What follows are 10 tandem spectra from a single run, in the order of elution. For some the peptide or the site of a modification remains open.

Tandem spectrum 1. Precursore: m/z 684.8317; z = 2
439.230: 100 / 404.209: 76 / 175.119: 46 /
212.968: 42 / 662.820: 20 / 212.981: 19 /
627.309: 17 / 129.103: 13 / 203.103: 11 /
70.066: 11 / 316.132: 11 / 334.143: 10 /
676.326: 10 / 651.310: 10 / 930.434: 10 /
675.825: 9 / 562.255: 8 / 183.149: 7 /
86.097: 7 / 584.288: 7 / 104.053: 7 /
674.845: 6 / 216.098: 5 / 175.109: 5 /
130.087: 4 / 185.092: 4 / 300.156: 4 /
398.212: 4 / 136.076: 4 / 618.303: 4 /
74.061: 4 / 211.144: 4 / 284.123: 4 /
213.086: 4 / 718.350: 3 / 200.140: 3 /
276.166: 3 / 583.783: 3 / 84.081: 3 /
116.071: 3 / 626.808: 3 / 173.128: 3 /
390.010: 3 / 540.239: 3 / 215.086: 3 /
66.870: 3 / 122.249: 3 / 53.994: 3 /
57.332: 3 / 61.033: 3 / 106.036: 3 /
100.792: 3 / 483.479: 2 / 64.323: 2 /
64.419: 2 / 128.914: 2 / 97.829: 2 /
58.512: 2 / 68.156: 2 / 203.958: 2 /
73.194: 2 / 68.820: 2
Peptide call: TTMIDRPDYTR
Estimated probability: 99%
Modifications: none
Formula: C57H93N17O20S
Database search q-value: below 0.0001
Neutral mass: 1367.649 Da
Annotated peaks: 175.119 is y1; 276.166 is y2; 439.230 is y3; 651.310 is y5; 404.209 is y6^2; 583.783 is y9^2; 203.103 is b2; 334.143 is b3; 562.255 is b5; 718.350 is b6; 930.434 is b8; 185.092 is b2-H2O; 316.132 is b3-H2O; 74.061 is a1; 175.109 is a2; 675.825 is p-H2O^2; 213.086 is int. PD; 70.066 is imm(P); 86.097 is imm(L/I); 104.053 is imm(M); 136.076 is imm(Y); 676.326 is p-H2O^2+i

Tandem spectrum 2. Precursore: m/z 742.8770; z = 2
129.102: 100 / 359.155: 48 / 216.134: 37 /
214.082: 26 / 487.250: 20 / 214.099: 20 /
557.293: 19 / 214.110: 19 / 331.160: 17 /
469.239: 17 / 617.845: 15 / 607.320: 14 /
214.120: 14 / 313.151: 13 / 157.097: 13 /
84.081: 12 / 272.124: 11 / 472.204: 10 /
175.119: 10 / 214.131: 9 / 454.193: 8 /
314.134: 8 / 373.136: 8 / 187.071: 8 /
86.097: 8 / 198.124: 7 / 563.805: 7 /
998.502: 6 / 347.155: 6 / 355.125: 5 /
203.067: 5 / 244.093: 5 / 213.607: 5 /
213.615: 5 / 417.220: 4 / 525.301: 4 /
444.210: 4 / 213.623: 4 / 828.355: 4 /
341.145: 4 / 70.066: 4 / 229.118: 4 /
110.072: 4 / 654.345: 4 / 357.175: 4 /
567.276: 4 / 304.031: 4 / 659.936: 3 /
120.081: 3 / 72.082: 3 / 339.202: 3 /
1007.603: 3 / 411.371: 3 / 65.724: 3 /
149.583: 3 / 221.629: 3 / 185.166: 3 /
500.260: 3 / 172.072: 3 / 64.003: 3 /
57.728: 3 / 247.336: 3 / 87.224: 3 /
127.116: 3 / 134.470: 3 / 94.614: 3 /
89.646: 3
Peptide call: GVDSKPGPTVWGER
Estimated probability: 90%
Modifications: none
Formula: C65H101N19O21
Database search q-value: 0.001
Neutral mass: 1483.739 Da
Annotated peaks: 175.119 is y1; 998.502 is y9; 563.805 is y10^2; 607.320 is y11^2; 157.097 is b2; 272.124 is b3; 359.155 is b4; 487.250 is b5; 341.145 is b4-H2O; 469.239 is b5-H2O; 567.276 is b6-NH3; 129.102 is a2; 331.160 is a4; 187.071 is int. GE; 198.124 is int. SK-H2O; 203.067 is int. DS; 216.134 is int. SK; 70.066 is imm(P); 72.082 is imm(V); 84.081 is imm(K-NH3)

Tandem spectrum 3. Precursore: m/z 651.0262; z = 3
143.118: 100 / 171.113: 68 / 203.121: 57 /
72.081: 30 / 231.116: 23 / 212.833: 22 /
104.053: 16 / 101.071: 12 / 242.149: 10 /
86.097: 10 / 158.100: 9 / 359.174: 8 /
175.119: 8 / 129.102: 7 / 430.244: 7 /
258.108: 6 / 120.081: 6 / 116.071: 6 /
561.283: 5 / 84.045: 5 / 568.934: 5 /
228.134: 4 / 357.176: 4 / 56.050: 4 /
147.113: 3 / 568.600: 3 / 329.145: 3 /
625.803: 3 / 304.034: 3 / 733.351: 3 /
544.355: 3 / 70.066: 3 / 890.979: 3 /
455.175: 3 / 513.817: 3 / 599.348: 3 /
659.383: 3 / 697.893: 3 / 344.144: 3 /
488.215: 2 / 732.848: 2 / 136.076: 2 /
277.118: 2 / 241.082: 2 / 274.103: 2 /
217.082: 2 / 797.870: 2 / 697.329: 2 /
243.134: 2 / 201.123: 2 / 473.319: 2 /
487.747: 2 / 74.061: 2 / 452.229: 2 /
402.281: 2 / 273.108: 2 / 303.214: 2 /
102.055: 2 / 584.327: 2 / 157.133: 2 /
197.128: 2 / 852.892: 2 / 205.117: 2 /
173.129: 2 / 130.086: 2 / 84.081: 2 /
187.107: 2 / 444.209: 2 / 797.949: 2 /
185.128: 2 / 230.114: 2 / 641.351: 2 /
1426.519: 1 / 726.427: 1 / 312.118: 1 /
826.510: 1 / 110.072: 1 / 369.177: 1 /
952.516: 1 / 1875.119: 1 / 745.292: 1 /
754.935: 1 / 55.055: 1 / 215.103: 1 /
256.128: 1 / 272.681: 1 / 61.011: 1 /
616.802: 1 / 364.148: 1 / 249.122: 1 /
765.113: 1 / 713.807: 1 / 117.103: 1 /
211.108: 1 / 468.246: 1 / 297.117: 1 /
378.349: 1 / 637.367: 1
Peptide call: AVADSLLNSKPEAPKPWK
Estimated probability: 99%
Modifications: none
Formula: C89H143N23O26
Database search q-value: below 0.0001
Neutral mass: 1950.057 Da
Annotated peaks: 147.113 is y1; 74.061 is y1^2; 430.244 is y3; 726.427 is y6; 952.516 is y8; 584.327 is y10^2; 641.351 is y11^2; 697.893 is y12^2; 797.949 is y14^2; 890.979 is y16^2; 171.113 is b2; 242.149 is b3; 357.176 is b4; 444.209 is b5; 129.102 is y1-H2O; 130.086 is y1-NH3; 143.118 is a2; 173.129 is int. SL-CO; 201.123 is int. SL; 228.134 is int. LN; 274.103 is int. ADS; 70.066 is imm(P); 72.081 is imm(V); 84.045 is imm(E-H2O); 84.081 is imm(K-NH3); 86.097 is imm(L/I); 102.055 is imm(E)

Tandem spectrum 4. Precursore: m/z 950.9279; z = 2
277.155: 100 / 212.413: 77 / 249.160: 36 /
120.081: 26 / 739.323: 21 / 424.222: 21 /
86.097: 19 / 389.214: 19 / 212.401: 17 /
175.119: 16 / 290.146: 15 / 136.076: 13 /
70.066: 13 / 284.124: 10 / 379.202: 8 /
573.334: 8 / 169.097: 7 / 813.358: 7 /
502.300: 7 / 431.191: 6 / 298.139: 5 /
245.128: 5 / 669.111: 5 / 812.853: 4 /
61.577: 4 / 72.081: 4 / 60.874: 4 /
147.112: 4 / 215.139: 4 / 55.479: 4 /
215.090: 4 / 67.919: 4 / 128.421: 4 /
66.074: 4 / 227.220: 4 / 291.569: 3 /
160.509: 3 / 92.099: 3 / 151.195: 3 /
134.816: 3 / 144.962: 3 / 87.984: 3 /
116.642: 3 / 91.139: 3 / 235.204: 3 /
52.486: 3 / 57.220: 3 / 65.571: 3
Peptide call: LYFPADC(cam)SQMDAIVDR
Estimated probability: 90%
Modifications: carbamidomethylation on C7
Formula: C82H125N21O27S2
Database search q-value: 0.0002
Neutral mass: 1899.841 Da
Annotated peaks: 175.119 is y1; 290.146 is y2; 389.214 is y3; 502.300 is y4; 573.334 is y5; 739.323 is y13^2; 812.853 is y14^2; 277.155 is b2; 424.222 is b3; 249.160 is a2; 169.097 is int. PA; 245.128 is int. FP; 284.124 is int. PAD; 431.191 is int. FPAD; 70.066 is imm(P); 72.081 is imm(V); 86.097 is imm(L/I); 120.081 is imm(F); 136.076 is imm(Y); 813.358 is y14^2+i

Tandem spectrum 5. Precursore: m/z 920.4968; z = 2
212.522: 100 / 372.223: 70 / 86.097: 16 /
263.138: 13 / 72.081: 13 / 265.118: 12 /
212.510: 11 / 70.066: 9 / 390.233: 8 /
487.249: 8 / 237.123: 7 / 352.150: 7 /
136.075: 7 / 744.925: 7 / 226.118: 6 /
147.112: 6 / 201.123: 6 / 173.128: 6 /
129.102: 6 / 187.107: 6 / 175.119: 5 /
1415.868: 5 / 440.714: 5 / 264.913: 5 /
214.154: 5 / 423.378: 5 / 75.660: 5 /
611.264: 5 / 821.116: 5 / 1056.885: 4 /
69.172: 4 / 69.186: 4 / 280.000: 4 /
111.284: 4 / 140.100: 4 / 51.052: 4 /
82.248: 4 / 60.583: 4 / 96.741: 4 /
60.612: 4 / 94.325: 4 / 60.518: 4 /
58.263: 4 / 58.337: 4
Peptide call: TYSPDLIVHTILDPQK
Estimated probability: 90%
Modifications: none
Formula: C84H134N20O26
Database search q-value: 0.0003
Neutral mass: 1838.979 Da
Annotated peaks: 147.112 is y1; 372.223 is y3; 487.249 is y4; 744.925 is y13^2; 265.118 is b2; 352.150 is b3; 129.102 is y1-H2O; 237.123 is a2; 70.066 is imm(P); 72.081 is imm(V); 86.097 is imm(L/I); 136.075 is imm(Y)

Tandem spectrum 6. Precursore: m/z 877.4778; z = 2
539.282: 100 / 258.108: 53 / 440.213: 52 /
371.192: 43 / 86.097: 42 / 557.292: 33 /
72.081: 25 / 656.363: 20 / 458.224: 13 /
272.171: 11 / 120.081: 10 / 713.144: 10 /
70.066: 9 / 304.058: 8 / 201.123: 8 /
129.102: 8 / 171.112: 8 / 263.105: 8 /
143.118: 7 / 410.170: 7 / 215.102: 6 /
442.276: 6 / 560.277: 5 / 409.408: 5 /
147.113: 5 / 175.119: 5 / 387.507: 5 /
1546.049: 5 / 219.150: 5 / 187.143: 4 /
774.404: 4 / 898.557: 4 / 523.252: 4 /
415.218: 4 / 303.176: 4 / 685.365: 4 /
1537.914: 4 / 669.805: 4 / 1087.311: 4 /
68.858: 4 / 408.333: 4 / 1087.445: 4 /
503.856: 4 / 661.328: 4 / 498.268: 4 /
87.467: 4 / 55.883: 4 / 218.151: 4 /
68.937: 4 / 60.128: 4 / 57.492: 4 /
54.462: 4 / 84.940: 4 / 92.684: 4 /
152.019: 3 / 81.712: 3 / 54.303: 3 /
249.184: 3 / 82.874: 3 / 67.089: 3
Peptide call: (ac)-SGALSVVPAGVITGDNVR
Estimated probability: 99%
Modifications: acetylation on the N-terminus
Formula: C75H128N22O26
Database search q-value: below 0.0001
Neutral mass: 1752.941 Da
Annotated peaks: 175.119 is y1; 560.277 is y5; 661.328 is y6; 774.404 is y7; 258.108 is b3; 371.192 is b4; 458.224 is b5; 557.292 is b6; 656.363 is b7; 440.213 is b5-H2O; 539.282 is b6-H2O; 201.123 is int. LS; 70.066 is imm(P); 72.081 is imm(V); 86.097 is imm(L/I)

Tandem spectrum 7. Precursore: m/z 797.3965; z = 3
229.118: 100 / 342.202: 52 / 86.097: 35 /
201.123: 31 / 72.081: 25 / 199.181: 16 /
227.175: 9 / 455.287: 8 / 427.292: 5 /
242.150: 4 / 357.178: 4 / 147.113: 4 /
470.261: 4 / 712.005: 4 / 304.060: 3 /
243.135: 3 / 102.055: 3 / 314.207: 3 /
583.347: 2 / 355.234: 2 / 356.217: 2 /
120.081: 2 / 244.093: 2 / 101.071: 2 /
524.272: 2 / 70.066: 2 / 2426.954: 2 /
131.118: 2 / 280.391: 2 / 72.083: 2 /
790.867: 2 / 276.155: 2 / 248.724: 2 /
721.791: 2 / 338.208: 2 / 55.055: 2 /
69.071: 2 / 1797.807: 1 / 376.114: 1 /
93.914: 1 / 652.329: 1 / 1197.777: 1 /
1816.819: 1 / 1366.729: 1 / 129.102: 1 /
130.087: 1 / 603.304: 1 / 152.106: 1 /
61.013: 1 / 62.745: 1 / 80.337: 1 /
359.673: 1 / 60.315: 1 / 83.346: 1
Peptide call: VEIIQDLENMMATHIQTFEK
Estimated probability: 90%
Modifications: none
Formula: C104H168N26O34S2
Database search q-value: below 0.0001
Neutral mass: 2389.168 Da
Annotated peaks: 147.113 is y1; 276.155 is y2; 524.272 is y4; 652.329 is y5; 603.304 is y10^2; 229.118 is b2; 342.202 is b3; 455.287 is b4; 583.347 is b5; 129.102 is y1-H2O; 130.087 is y1-NH3; 201.123 is a2; 314.207 is a3; 427.292 is a4; 199.181 is int. II-CO; 227.175 is int. II; 242.150 is int. IQ; 243.135 is int. EI; 244.093 is int. QD; 338.208 is int. EII-H2O; 355.234 is int. IIQ; 356.217 is int. EII; 357.178 is int. IQD; 470.261 is int. IIQD; 72.081 is imm(V); 86.097 is imm(L/I); 101.071 is imm(Q); 102.055 is imm(E); 120.081 is imm(F)

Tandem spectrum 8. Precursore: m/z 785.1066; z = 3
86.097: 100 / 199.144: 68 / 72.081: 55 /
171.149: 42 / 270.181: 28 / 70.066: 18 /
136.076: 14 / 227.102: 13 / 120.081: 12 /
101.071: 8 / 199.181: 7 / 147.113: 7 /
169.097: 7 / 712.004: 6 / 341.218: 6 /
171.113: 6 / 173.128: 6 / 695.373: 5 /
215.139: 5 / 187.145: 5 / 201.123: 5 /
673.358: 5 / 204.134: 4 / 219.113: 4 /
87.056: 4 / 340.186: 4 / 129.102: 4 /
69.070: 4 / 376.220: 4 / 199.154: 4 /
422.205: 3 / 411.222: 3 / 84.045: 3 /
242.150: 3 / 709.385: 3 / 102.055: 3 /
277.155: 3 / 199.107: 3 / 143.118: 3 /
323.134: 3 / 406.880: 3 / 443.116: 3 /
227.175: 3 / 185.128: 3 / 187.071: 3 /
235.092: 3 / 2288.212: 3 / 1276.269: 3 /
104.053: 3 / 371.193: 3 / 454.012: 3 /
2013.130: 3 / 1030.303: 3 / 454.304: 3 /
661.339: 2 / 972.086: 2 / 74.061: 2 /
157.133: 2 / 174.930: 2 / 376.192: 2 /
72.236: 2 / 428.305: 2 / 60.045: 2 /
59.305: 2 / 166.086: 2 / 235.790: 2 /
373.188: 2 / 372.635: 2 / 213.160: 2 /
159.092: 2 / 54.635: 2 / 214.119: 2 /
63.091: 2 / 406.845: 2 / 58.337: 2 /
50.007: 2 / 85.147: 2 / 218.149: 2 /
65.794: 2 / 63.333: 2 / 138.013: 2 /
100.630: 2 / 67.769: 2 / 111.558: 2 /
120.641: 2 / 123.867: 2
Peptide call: VVAPELYVAIGISGAIQHLAGM(ox)K
Estimated probability: 60%
Alternatives: something unlisted 40%
Neutral mass: 2352.298 Da
Annotated peaks: 147.113 is y1; 74.061 is y1^2; 422.205 is y4; 695.373 is y20^3; 199.144 is b2; 270.181 is b3; 129.102 is y1-H2O; 171.149 is a2; 143.118 is int. VA-CO; 157.133 is int. AI-CO; 169.097 is int. AP; 171.113 is int. VA; 173.128 is int. IS-CO; 185.128 is int. AI; 199.107 is int. PE-CO; 201.123 is int. IS; 227.102 is int. PE; 242.150 is int. IQ; 277.155 is int. LY; 340.186 is int. PEL; 341.218 is int. VAIG; 376.220 is int. LYV; 411.222 is int. APEL; 673.358 is int. PELYVA; 60.045 is imm(S); 70.066 is imm(P); 72.081 is imm(V); 84.045 is imm(E-H2O); 86.097 is imm(L/I); 101.071 is imm(Q); 102.055 is imm(E); 104.053 is imm(M); 136.076 is imm(Y)

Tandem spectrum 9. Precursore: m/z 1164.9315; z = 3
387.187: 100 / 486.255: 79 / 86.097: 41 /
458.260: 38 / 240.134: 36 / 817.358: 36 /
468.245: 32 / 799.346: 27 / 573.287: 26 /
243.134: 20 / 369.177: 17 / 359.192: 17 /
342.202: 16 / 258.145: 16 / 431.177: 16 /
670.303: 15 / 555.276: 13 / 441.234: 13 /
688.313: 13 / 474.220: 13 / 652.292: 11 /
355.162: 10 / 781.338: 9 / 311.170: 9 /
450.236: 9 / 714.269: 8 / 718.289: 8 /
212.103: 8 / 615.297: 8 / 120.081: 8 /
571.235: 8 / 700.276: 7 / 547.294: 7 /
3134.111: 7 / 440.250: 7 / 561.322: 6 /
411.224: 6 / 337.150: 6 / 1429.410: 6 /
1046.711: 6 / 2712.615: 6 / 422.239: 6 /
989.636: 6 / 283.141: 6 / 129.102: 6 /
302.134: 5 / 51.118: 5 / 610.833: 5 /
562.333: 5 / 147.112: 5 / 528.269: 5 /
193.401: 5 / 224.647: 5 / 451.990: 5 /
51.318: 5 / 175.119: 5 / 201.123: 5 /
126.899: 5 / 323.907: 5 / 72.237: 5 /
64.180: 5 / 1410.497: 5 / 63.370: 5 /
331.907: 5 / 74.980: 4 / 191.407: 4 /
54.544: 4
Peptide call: GSLEVSDEPGSLADVAPTILDILGLPKPEEMSGR
Estimated probability: 60%
Alternatives: something unlisted 40%
Neutral mass: 3491.773 Da
Annotated peaks: 175.119 is y1; 258.145 is b3; 387.187 is b4; 486.255 is b5; 573.287 is b6; 688.313 is b7; 817.358 is b8; 240.134 is b3-H2O; 369.177 is b4-H2O; 468.245 is b5-H2O; 555.276 is b6-H2O; 670.303 is b7-H2O; 799.346 is b8-H2O; 359.192 is a4; 458.260 is a5; 201.123 is int. SL; 243.134 is int. LE; 302.134 is int. VSD; 342.202 is int. LEV; 431.177 is int. EVSD; 86.097 is imm(L/I)

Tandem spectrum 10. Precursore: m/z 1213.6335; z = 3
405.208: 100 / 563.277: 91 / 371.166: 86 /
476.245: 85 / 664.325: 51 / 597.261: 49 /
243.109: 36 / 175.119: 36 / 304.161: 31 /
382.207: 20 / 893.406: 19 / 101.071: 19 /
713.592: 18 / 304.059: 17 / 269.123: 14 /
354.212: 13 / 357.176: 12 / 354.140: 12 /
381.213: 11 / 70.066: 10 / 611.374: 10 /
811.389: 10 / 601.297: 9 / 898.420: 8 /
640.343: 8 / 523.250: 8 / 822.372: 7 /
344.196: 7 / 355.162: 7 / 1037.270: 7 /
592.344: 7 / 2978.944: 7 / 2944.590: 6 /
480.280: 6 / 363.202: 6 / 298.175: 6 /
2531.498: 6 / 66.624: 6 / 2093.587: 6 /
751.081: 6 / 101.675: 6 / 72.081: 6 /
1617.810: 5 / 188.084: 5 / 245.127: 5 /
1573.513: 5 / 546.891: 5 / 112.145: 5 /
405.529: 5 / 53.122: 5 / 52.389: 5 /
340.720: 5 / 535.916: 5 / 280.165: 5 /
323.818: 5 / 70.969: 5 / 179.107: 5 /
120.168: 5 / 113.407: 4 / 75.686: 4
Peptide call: NQQPEPGAAPFVPGNLPLSTVLSLVVDSFTSATER
Estimated probability: 90%
Modifications: none
Formula: C162H256N42O53
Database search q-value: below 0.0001
Neutral mass: 3637.879 Da
Annotated peaks: 175.119 is y1; 304.161 is y2; 405.208 is y3; 476.245 is y4; 563.277 is y5; 664.325 is y6; 811.389 is y7; 898.420 is y8; 243.109 is b2; 371.166 is b3; 597.261 is b5; 822.372 is b8; 893.406 is b9; 1617.810 is b16; 354.140 is b3-NH3; 245.127 is int. PF; 269.123 is int. PGN; 280.165 is int. PLS-H2O; 298.175 is int. PLS; 344.196 is int. PFV; 355.162 is int. QPE; 382.207 is int. PGNL; 523.250 is int. PEPGAA; 592.344 is int. PGNLPL; 611.374 is int. PLSTVL; 70.066 is imm(P); 72.081 is imm(V); 101.071 is imm(Q)

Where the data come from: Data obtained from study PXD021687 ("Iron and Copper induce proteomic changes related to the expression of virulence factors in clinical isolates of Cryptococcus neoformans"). Species sampled: Cryptococcus neoformans VNI. Sample details: strain: clinical isolate 2807 (VNI); material: cytoplasmic protein extract of yeast cells; medium: minimal medium. Peptides were generated by digestion with trypsin. The mass spectrometer used for acquisition was Q Exactive HF.